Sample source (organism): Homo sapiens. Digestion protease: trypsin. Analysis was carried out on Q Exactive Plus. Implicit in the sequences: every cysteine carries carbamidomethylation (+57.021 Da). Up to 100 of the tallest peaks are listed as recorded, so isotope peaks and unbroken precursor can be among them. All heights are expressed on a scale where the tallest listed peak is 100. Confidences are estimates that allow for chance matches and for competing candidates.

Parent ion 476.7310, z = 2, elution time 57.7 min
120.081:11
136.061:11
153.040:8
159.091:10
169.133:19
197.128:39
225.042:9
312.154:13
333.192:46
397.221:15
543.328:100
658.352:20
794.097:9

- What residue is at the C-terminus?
  Lysine, K.

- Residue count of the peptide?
  Length: 7 residues.

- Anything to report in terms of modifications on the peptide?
  Yes. Modification(s): phosphorylation on T1.

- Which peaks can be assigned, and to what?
  y2 +WK at 333.192, y4 +PL at 543.328, y5 +D at 658.352, b2-H3PO4 at 197.128, b3-H3PO4 at 312.154, internal PLW at 397.221, imm W at 159.091

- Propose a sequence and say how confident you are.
  1. T[+79.9663]LDPLWK - almost certain, 98%

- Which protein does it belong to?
  Serine/threonine-protein kinase MRCK beta (CDC42BPB, Q9Y5S2), residues 858 to 864.